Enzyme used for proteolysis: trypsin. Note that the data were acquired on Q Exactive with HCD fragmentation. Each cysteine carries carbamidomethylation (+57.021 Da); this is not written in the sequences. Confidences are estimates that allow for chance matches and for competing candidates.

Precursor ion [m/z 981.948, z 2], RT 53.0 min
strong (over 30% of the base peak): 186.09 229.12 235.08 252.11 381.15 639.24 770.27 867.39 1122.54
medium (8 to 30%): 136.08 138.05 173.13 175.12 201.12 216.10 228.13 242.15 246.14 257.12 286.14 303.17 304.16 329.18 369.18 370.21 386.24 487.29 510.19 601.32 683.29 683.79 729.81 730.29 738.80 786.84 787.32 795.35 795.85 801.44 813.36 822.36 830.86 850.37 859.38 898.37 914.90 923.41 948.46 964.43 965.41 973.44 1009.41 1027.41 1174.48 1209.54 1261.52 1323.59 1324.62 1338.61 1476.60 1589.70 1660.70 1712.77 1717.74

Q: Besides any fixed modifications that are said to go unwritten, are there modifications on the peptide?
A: No, there is none to report.

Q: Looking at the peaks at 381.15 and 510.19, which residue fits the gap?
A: They sit 129.04 apart, and that matches glutamate (E) (residue mass 129.04).

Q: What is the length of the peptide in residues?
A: It contains 17 residues.

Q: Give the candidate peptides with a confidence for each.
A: NHEEEMKEFSSQLAGQV (confident)

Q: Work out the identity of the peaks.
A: 186.09 -> internal GQ, 216.10 -> internal SQ, 228.13 -> y2-H2O, 229.12 -> y2-NH3, 235.08 -> b2-NH3, 242.15 -> internal QL, 246.14 -> y2, 252.11 -> b2, 257.12 -> internal AGQ, 286.14 -> y3-NH3, 303.17 -> y3, 329.18 -> internal SQL, 370.21 -> internal QLAG, 381.15 -> b3, 487.29 -> y5, 510.19 -> b4, 639.24 -> b5, 729.81 -> b12-H2O^2+, 730.29 -> b12-NH3^2+, 738.80 -> b12^2+, 770.27 -> b6, 795.35 -> b13^2+, 795.85 -> b13^2+ iso1, 830.86 -> b14^2+, 850.37 -> b15-H2O^2+, 859.38 -> b15^2+, 898.37 -> b7, 914.90 -> b16-NH3^2+, 923.41 -> b16^2+, 1009.41 -> b8-H2O, 1027.41 -> b8, 1174.48 -> b9, 1261.52 -> b10, 1476.60 -> b12, 1717.74 -> b15

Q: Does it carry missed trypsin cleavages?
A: 1, on the C-terminal side of K7.